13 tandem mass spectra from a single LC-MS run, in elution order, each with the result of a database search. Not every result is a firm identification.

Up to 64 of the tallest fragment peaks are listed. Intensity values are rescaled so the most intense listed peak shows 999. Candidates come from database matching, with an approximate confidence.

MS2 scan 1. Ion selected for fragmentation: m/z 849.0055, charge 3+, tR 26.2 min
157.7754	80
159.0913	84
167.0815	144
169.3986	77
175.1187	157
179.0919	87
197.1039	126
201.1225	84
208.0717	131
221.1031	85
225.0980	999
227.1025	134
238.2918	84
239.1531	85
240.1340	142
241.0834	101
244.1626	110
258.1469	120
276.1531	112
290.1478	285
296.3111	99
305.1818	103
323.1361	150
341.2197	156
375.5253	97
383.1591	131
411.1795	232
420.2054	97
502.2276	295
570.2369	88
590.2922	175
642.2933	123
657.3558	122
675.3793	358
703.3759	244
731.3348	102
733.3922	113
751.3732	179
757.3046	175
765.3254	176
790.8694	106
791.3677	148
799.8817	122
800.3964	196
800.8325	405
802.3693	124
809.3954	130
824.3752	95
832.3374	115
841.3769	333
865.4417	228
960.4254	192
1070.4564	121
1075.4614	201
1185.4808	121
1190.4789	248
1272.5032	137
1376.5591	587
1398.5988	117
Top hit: RGSTTSIPS[+79.9663]PQS[+79.9663]DGGDPNQPDDR picked at isotope +1
Confidence: favoured, 80%
Measured neutral mass: 2543.995 Da (M+1 peak)
Explained peaks: [(175.1187, "y1"), (290.1478, "y2"), (502.2276, "y4"), (841.3769, "y7"), (1070.4564, "y10"), (1185.4808, "y11"), (590.2922, "b6"), (703.3759, "b7"), (197.1039, "b2-NH3"), (675.3793, "a7"), (1272.5032, "parent^2+")]

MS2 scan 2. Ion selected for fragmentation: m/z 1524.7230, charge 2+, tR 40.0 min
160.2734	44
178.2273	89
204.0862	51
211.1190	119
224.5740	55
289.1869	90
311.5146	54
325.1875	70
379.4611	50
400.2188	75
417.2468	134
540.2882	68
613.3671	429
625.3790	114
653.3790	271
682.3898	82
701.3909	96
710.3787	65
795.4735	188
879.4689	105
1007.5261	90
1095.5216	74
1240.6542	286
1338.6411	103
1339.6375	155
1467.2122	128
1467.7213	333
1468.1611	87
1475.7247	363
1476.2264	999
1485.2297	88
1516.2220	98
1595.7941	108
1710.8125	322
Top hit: ARPSQLPEQSSSAQQN[+0.9840]GSVS[+79.9663]DISPVQAAK
Confidence: probable, 85%
Runners-up: ARPSQLPEQSSSAQQNGSVSDIS[+79.9663]PVQAAK picked at isotope +1 (outside chance, 5%)
From protein: Kinesin-like protein KIF2A (Kif2a, P28740)
Measured neutral mass: 3047.431 Da
Explained peaks, taking the likeliest candidate: [(289.1869, "y3"), (417.2468, "y4"), (613.3671, "y6"), (1095.5216, "y10"), (1338.6411, "y13"), (540.2882, "b5"), (653.3790, "b6"), (879.4689, "b8"), (1007.5261, "b9"), (1339.6375, "b13"), (1467.7213, "b14"), (1595.7941, "b15"), (1710.8125, "b16"), (400.2188, "y4-NH3"), (682.3898, "y7-H2O"), (795.4735, "y8-H2O"), (1240.6542, "y13-H3PO4"), (211.1190, "b2-NH3"), (625.3790, "a6"), (1475.7247, "parent-H3PO4^2+"), (1516.2220, "parent-NH3^2+"), (325.1875, "internal-PVQ"), (1476.2264, "parent-H3PO4^2+ M+1")]

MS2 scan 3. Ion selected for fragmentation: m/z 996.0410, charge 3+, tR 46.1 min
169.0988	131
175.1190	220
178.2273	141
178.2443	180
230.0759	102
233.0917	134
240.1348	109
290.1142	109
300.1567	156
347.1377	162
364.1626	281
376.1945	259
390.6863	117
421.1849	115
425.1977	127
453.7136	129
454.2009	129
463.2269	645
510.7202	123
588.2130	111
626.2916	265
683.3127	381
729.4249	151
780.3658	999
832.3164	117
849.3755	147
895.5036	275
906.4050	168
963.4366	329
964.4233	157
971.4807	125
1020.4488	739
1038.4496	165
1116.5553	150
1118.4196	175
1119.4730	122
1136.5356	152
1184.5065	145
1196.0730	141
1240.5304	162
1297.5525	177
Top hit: GGGVWEPGT[+79.9663]VNSQS[+79.9663]S[+79.9663]PWGSGNGANSGGSR
Confidence: outside chance, 20%
Runners-up: GGGVWEPGTVNS[+79.9663]QS[+79.9663]S[+79.9663]PWGSGNGANSGGSR (outside chance, 20%); GGGVWEPGT[+79.9663]VNS[+79.9663]QSS[+79.9663]PWGSGNGANSGGSR (outside chance, 15%)
The doubt is over which residue is modified.
Measured neutral mass: 2985.101 Da
Explained peaks, taking the likeliest candidate: [(175.1190, "y1"), (376.1945, "y4"), (463.2269, "y5"), (963.4366, "y11"), (1020.4488, "y12"), (683.3127, "b7")]

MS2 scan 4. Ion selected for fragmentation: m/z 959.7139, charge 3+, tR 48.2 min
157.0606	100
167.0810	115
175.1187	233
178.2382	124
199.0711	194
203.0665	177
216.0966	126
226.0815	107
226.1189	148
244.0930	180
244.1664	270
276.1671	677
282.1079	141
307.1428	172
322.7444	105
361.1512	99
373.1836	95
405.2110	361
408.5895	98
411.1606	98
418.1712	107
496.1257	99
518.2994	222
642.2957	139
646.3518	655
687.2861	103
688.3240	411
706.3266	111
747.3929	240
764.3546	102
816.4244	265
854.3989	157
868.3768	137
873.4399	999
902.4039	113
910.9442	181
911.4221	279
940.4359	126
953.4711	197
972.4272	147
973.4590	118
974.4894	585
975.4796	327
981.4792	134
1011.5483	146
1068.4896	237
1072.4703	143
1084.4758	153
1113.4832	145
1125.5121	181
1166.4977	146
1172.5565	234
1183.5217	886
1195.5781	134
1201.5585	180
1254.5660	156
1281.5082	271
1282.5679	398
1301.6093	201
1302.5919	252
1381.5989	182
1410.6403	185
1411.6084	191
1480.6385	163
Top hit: SDISERPS[+79.9663]VDDVES[+79.9663]ETGS[+79.9663]TGALETR
Confidence: favoured, 75%
Runners-up: SDIS[+79.9663]ERPSVDDVES[+79.9663]ETGS[+79.9663]TGALETR (outside chance, 15%)
The doubt is over which residue is modified.
Measured neutral mass: 2876.120 Da
Explained peaks, taking the likeliest candidate: [(175.1187, "y1"), (276.1671, "y2"), (405.2110, "y3"), (518.2994, "y4"), (646.3518, "y6"), (747.3929, "y7"), (1072.4703, "y10"), (203.0665, "b2"), (688.3240, "b6"), (1281.5082, "b11"), (816.4244, "y8-H3PO4"), (873.4399, "y9-H3PO4"), (974.4894, "y10-H3PO4"), (854.3989, "b8-H3PO4"), (953.4711, "b9-H3PO4"), (1068.4896, "b10-H3PO4"), (1183.5217, "b11-H3PO4"), (706.3266, "b13-H3PO4^2+"), (373.1836, "internal-SER")]

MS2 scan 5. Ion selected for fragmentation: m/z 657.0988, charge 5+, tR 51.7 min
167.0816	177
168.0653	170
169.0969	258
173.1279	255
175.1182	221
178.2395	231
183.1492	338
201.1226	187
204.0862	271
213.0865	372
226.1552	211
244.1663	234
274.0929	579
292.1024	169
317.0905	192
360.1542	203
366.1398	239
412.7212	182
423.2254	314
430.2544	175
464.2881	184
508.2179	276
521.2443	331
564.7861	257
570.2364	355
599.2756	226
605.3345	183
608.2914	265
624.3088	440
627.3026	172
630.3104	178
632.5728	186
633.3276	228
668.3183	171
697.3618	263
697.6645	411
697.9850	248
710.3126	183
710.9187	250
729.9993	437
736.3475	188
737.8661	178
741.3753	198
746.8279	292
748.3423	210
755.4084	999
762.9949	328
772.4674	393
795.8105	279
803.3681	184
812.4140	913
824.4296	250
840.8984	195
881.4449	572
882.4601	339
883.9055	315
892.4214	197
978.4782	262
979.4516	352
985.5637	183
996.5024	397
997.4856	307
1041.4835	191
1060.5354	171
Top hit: unassigned
Measured neutral mass: 3280.458 Da

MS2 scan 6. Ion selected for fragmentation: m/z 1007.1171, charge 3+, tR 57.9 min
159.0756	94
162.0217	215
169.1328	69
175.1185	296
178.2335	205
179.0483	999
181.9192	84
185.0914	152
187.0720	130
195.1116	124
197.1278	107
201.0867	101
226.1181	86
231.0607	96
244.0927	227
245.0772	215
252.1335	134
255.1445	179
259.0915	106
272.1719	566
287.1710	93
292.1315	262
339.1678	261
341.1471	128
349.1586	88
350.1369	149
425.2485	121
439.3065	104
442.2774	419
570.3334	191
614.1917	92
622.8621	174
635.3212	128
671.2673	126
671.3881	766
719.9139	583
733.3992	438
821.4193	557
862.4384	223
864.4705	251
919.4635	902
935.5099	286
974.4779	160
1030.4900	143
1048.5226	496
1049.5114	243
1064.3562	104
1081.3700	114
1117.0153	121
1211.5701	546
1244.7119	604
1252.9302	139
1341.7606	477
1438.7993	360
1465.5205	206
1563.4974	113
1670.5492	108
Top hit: PPVS[+79.9663]EDEDDDDDATPPPVIAPRPEHTK
Confidence: favoured, 80%
Runners-up: PPVSEDEDDDDDAT[+79.9663]PPPVIAPRPEHTK (outside chance, 10%)
The doubt is over which residue is modified.
From protein: non-specific serine/threonine protein kinase (Pak1, G5E884)
Measured neutral mass: 3018.329 Da
Explained peaks, taking the likeliest candidate: [(864.4705, "y7"), (935.5099, "y8"), (1244.7119, "y11"), (622.8621, "y11^2+"), (1341.7606, "y12"), (671.3881, "y12^2+"), (719.9139, "y13^2+"), (195.1116, "b2"), (1064.3562, "b9"), (1563.4974, "b14-H2O")]

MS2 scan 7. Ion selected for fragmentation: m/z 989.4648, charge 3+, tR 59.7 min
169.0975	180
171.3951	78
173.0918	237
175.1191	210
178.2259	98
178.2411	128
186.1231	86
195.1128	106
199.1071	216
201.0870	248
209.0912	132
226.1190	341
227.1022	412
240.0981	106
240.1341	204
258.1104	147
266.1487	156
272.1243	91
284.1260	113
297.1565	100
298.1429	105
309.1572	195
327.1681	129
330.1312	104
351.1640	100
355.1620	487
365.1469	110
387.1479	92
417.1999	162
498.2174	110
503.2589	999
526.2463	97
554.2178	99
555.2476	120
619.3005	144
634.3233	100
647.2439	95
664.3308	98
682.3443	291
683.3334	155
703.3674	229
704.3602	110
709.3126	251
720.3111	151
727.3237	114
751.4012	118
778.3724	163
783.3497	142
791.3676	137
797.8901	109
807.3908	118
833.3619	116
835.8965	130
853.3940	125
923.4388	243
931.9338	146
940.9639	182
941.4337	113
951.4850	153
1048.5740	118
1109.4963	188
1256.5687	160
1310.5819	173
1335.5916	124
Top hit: unassigned
Measured neutral mass: 2965.373 Da

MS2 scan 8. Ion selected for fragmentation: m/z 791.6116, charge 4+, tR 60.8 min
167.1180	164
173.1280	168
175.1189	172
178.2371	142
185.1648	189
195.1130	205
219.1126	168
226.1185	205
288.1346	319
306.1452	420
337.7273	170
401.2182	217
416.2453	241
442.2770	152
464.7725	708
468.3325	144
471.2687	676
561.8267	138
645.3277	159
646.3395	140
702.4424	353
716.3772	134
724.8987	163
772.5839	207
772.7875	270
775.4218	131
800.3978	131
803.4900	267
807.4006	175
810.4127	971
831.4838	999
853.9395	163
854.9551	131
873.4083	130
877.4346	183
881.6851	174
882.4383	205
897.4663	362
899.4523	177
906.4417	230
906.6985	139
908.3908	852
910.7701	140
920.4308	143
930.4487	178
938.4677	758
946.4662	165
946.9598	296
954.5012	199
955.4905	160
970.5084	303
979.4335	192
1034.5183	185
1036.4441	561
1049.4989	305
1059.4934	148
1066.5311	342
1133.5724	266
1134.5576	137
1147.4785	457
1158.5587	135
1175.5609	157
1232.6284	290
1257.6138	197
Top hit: no reliable match
Measured neutral mass: 3162.417 Da

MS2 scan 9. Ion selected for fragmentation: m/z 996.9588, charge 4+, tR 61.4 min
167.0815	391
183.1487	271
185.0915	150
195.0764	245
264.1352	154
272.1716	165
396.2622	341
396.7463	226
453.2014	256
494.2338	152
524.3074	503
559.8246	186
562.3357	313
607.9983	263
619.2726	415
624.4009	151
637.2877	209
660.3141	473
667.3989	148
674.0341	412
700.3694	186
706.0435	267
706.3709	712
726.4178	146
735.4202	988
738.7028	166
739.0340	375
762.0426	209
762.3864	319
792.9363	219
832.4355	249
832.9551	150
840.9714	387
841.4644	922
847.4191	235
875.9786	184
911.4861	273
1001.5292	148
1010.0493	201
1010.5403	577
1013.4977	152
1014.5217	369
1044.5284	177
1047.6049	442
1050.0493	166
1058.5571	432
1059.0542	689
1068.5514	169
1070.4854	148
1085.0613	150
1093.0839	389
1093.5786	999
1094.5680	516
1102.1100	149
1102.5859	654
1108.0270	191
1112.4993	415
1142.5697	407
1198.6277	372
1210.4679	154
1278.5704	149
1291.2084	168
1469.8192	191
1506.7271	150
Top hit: IAKT[+79.9663]PS[+79.9663]PPEEPSPLPS[+79.9663]PTAS[+79.9663]PNHTLAPASPAPVRPR
Confidence: favoured, 70%
Runners-up: IAKT[+79.9663]PS[+79.9663]PPEEPS[+79.9663]PLPSPTAS[+79.9663]PNHTLAPASPAPVRPR (outside chance, 10%); IAKT[+79.9663]PS[+79.9663]PPEEPSPLPS[+79.9663]PT[+79.9663]ASPNHTLAPASPAPVRPR (outside chance, 10%)
The doubt is over which residue is modified.
Measured neutral mass: 3983.806 Da
Explained peaks, taking the likeliest candidate: [(272.1716, "y2"), (624.4009, "y5"), (396.7463, "y7^2+"), (1047.6049, "y10"), (524.3074, "y10^2+"), (559.8246, "y11^2+"), (1469.8192, "y14"), (735.4202, "y14^2+"), (840.9714, "y16^2+"), (1059.0542, "y20^2+"), (706.3709, "y20^3+"), (494.2338, "b4"), (1210.4679, "b10"), (726.4178, "y14-H2O^2+"), (1010.0493, "y20-H3PO4^2+"), (1050.0493, "y20-H2O^2+"), (1198.6277, "y23-H3PO4^2+"), (396.2622, "b4-H3PO4"), (660.3141, "b6-H3PO4"), (1112.4993, "b10-H3PO4"), (1506.7271, "b14-H3PO4"), (453.2014, "internal-PPEE")]

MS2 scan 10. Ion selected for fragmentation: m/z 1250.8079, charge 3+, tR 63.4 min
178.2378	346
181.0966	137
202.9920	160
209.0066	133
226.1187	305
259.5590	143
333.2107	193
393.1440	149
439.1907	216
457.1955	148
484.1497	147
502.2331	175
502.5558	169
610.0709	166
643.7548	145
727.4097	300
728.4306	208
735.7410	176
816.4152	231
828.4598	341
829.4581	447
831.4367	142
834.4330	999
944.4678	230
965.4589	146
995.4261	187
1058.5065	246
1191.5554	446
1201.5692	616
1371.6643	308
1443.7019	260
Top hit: GPSSQEDES[+79.9663]GGLEDS[+79.9663]PDRGAC[+57.0215]ST[+79.9663]PEMPQFESVK
Confidence: outside chance, 10%
Runners-up: GPS[+79.9663]SQEDESGGLEDS[+79.9663]PDRGAC[+57.0215]ST[+79.9663]PEMPQFESVK (outside chance, 5%); GPSS[+79.9663]QEDESGGLEDS[+79.9663]PDRGAC[+57.0215]ST[+79.9663]PEMPQFESVK (outside chance, 5%); GPSSQEDESGGLEDS[+79.9663]PDRGAC[+57.0215]S[+79.9663]T[+79.9663]PEMPQFESVK (outside chance, 5%)
The doubt is over which residue is modified.
Measured neutral mass: 3749.402 Da
Explained peaks, taking the likeliest candidate: [(333.2107, "y3"), (834.4330, "y7"), (965.4589, "y8"), (1191.5554, "y10"), (457.1955, "b5"), (816.4152, "y7-H2O"), (439.1907, "b5-H2O")]

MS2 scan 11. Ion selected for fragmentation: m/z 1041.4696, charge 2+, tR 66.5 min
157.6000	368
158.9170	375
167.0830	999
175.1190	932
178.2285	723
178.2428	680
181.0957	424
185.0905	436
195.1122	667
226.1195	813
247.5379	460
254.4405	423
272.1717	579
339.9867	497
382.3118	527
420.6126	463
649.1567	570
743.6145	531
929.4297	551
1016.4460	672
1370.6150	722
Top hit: S[+79.9663]PESRPGVVYS[+79.9663]NTKFPR picked at isotope +1
Confidence: outside chance, 10%
Runners-up: S[+79.9663]PES[+79.9663]RPGVVYSNTKFPR picked at isotope +1 (outside chance, 10%); S[+79.9663]PESRPGVVY[+79.9663]SNTKFPR picked at isotope +1 (outside chance, 10%); S[+79.9663]PESRPGVVYSNT[+79.9663]KFPR picked at isotope +1 (outside chance, 5%)
The doubt is over which residue is modified.
Measured neutral mass: 2080.925 Da (M+1 peak)
Explained peaks, taking the likeliest candidate: [(175.1190, "y1"), (272.1717, "y2"), (929.4297, "y7"), (167.0830, "b2-H3PO4")]

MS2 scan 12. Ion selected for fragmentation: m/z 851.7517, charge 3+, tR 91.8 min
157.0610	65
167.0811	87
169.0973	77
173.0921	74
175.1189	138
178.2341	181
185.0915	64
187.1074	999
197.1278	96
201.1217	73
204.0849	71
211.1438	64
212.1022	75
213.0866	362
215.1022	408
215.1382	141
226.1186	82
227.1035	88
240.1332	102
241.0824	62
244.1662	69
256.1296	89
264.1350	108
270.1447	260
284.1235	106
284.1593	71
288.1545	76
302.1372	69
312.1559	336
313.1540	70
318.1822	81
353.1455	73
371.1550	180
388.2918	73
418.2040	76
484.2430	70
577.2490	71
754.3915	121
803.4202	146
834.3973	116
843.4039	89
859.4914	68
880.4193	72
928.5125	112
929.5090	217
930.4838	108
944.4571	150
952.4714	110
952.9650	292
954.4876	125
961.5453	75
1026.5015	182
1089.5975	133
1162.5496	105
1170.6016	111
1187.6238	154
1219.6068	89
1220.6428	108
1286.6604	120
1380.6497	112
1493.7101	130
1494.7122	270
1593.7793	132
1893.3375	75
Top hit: DVSSLFPDVVNC[+57.0215]MQ[+0.9840]TDNLELKK
Confidence: favoured, 75%
Runners-up: DVSSLFPDVVNC[+57.0215]MQTDN[+0.9840]LELKK (outside chance, 20%)
The doubt is over which residue is modified.
From protein: AP-2 complex subunit beta (Ap2b1, Q9DBG3)
Measured neutral mass: 2552.233 Da
Explained peaks, taking the likeliest candidate: [(388.2918, "y3"), (859.4914, "y7"), (1089.5975, "y9"), (1220.6428, "y10"), (1380.6497, "y11"), (1494.7122, "y12"), (1593.7793, "y13"), (952.9650, "y16^2+"), (1026.5015, "y17^2+"), (1219.6068, "y21^2+"), (215.1022, "b2"), (302.1372, "b3"), (944.4571, "y16-NH3^2+"), (284.1235, "b3-H2O"), (371.1550, "b4-H2O"), (484.2430, "b5-H2O"), (843.4039, "b8-H2O"), (187.1074, "a2"), (185.0915, "internal-PD-CO"), (213.0866, "internal-PD"), (312.1559, "internal-PDV")]

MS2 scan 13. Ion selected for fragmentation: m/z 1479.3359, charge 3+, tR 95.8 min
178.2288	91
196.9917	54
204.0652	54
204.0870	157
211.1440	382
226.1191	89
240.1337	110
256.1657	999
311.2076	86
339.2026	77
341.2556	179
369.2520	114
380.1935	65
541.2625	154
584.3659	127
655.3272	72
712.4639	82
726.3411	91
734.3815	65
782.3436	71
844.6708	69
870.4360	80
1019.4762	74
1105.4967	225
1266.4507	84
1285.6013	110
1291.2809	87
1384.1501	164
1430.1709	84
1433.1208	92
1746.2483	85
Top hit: AALIPAGLSDGQFYS[+79.9663]PPESEAGSEEEAEEKQES[+79.9663]EKPLLEL picked at isotope +1
Confidence: outside chance, 10%
Runners-up: AALIPAGLSDGQFYS[+79.9663]PPESEAGS[+79.9663]EEEAEEKQESEKPLLEL picked at isotope +1 (outside chance, 10%); AALIPAGLSDGQFYS[+79.9663]PPES[+79.9663]EAGSEEEAEEKQESEKPLLEL picked at isotope +1 (outside chance, 10%); AALIPAGLS[+79.9663]DGQFYS[+79.9663]PPESEAGSEEEAEEKQESEKPLLEL picked at isotope +1 (outside chance, 10%)
The doubt is over which residue is modified.
Measured neutral mass: 4434.986 Da (M+1 peak)
Explained peaks, taking the likeliest candidate: [(584.3659, "y5"), (712.4639, "y6"), (256.1657, "b3"), (369.2520, "b4"), (341.2556, "a4"), (226.1191, "internal-PAG"), (339.2026, "internal-IPAG"), (541.2625, "internal-PAGLSD")]

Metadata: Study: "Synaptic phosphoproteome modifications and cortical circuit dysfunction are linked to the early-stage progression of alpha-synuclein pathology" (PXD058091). Material from Mus musculus was analysed. Experimental condition: strain: C57; material: sensorimotor cortex homogenate; treatment: monomeric alpha-synuclein (control); time: 3 months post-injection; extract: phosphopeptide enrichment (PolyMAC). Cleaved with trypsin. How were the spectra acquired? On Orbitrap Fusion Lumos, using HCD.